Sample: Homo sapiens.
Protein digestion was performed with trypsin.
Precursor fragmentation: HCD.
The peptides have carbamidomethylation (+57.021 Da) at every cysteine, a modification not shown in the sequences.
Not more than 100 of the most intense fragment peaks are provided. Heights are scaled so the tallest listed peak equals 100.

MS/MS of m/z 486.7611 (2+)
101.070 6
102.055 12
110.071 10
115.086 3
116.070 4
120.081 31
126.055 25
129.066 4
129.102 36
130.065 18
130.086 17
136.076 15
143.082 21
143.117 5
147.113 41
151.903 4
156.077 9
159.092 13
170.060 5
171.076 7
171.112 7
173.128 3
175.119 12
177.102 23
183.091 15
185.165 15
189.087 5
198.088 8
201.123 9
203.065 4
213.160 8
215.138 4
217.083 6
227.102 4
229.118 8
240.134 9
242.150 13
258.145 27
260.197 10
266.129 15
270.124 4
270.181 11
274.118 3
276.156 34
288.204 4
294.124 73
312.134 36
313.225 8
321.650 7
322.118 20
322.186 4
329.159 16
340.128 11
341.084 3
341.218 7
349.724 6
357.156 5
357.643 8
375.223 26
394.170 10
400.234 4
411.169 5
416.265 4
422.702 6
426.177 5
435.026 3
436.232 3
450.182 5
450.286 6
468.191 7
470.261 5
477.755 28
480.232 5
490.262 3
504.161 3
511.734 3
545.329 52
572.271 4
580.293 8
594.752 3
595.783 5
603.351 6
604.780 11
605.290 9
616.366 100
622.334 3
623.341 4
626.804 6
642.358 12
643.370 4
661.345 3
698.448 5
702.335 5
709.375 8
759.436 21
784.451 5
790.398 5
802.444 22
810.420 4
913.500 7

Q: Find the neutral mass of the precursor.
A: 971.508 Da, obtained as 2 × (m/z − 1.00728).

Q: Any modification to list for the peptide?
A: Yes. Mods: acetylation on the N-terminus.

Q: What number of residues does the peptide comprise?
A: 8 residues.

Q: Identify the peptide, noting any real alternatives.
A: [Acetyl]-QWAGLVEK (99%)

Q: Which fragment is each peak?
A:
101.070	imm(Q)
102.055	imm(E)
129.102	y1-H2O
130.086	y1-NH3
143.082	a1
147.113	y1
159.092	imm(W)
171.076	b1
242.150	int. AGL
258.145	y2-H2O
270.181	int. GLV
276.156	y2
329.159	a2
340.128	b2-NH3
341.218	int. AGLV
357.156	b2
375.223	y3
411.169	b3-NH3
468.191	b4-NH3
477.755	precursor-H2O(2+)
545.329	y5
580.293	b5-H2O
616.366	y6
802.444	y7